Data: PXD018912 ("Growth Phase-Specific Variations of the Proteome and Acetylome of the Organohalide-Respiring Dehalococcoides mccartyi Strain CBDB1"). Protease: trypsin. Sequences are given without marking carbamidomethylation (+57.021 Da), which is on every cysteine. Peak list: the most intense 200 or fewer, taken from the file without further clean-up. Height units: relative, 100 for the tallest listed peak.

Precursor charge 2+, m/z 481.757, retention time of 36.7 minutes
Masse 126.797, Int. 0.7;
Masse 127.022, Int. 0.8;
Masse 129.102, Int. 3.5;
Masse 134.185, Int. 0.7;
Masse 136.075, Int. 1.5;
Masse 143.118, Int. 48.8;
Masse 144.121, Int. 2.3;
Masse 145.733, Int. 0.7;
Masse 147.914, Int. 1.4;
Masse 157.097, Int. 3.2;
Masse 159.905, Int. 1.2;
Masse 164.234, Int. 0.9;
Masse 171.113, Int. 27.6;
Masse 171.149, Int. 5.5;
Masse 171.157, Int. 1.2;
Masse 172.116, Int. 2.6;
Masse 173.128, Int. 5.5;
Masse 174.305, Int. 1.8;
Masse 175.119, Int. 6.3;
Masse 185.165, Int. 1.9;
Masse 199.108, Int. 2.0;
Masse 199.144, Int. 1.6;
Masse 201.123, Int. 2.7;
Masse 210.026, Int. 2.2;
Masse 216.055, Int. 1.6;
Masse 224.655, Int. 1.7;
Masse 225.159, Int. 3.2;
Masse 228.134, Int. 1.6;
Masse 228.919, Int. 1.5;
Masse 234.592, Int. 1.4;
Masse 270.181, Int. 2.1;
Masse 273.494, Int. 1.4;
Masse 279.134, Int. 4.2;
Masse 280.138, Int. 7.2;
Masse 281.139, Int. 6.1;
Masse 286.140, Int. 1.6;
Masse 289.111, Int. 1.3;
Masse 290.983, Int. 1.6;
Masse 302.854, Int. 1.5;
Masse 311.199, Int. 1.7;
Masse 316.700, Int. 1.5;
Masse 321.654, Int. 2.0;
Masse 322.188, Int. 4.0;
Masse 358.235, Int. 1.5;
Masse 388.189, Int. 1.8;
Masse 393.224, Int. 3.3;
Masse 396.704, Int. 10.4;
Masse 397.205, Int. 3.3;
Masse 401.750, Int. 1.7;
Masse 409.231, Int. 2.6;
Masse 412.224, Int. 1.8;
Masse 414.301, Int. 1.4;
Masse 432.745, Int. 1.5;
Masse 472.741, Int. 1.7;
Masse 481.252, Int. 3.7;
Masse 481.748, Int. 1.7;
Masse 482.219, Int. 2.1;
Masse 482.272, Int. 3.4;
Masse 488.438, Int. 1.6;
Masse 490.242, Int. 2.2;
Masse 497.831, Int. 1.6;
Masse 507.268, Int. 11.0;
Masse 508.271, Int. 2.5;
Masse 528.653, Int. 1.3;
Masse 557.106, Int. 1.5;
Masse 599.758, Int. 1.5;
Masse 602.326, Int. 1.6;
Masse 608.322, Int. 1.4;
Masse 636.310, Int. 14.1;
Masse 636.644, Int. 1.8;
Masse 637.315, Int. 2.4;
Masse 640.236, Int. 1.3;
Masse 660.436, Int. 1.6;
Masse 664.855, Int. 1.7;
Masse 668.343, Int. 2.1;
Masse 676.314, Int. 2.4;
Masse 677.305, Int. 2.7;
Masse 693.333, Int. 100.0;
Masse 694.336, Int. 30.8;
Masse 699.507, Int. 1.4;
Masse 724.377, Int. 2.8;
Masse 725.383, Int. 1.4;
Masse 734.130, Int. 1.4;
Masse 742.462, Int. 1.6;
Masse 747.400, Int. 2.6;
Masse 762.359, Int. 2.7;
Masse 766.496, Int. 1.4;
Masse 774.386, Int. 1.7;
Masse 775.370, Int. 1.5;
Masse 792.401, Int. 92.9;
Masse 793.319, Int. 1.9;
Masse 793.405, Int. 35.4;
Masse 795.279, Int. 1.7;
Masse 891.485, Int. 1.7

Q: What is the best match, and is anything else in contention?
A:
1. AVVGENAFR [confident]

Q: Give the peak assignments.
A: [(129.102, "internal VG-CO"), (143.118, "a2+"), (144.121, "a2+ isotope"), (157.097, "internal VG"), (171.113, "b2+"), (171.149, "internal VV-CO"), (172.116, "b2+ isotope"), (175.119, "y1+"), (199.144, "internal VV"), (270.181, "b3+"), (286.140, "internal VGE"), (322.188, "y2+"), (388.189, "y7-NH3++"), (393.224, "y3+"), (396.704, "y7++"), (397.205, "y7++ isotope"), (490.242, "y4-NH3+"), (507.268, "y4+"), (508.271, "y4+ isotope"), (636.310, "y5+"), (637.315, "y5+ isotope"), (693.333, "y6+"), (694.336, "y6+ isotope"), (774.386, "y7-H2O+"), (775.370, "y7-NH3+"), (792.401, "y7+"), (793.405, "y7+ isotope")]

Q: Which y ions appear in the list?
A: y1, y2, y3, y4, y5, y6 and y7.

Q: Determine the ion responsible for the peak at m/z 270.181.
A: m/z 270.181 is labelled b3+, which refers to the first 3 residues (AVV), charge 1+.